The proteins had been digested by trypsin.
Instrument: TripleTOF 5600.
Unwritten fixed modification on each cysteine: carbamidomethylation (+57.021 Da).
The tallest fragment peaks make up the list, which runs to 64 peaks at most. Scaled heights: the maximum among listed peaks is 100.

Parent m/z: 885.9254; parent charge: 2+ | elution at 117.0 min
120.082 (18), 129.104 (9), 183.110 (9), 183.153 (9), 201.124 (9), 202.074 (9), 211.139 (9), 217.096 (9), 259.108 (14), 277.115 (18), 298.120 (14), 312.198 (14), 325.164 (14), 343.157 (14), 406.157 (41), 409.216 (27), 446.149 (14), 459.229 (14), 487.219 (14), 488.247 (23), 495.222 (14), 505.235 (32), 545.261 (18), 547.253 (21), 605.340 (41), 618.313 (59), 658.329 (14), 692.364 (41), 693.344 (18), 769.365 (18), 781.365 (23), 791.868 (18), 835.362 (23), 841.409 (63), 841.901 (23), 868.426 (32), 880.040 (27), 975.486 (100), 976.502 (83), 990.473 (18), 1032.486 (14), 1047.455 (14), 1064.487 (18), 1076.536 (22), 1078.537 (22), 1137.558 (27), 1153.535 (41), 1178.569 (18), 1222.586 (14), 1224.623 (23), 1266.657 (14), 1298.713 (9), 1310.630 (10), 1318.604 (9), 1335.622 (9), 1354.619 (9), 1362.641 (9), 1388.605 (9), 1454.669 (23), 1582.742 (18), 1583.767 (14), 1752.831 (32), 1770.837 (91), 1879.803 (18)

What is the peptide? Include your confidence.
1. EFEVIYNELTDTQVA [99%]

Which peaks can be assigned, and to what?
120.082 Imm-F | 259.108 b2-H2O | 277.115 b2 | 406.157 b3 | 487.219 b4-H2O | 505.235 b4 | 618.313 b5 | 781.365 b6 | 990.473 y9 | 1137.558 b9 | 1153.535 y10 | 1335.622 b11-H2O | 1454.669 b12 | 1582.742 b13 | 1770.837 parent

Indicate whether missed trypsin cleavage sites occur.
None.

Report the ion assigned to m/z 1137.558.
At m/z 1137.558: b9, corresponding to the first 9 residues (EFEVIYNEL), charge 1+.